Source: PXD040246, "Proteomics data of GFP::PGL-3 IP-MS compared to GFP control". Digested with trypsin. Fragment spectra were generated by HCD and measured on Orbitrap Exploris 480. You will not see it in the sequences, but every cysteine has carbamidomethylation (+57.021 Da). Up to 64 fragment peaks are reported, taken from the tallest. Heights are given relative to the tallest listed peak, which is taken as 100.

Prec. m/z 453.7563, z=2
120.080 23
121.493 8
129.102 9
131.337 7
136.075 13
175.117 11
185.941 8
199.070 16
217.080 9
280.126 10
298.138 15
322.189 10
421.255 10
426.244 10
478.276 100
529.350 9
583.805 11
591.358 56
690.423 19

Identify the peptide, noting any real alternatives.
- ESVLGVFR [99%]

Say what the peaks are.
y4 at 478.276 | y5 at 591.358 | immonium F at 120.080 | y6 at 690.423 | b2-H2O at 199.070 | b3-H2O at 298.138 | y1 at 175.117 | y2 at 322.189 | y3 at 421.255 | b2 at 217.080

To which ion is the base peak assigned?
m/z 478.276 is identified as y4, representing the last 4 residues (GVFR), charge 1+.

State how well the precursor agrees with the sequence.
Using the theoretical m/z of 453.7558, one obtains an error of +1.1 ppm.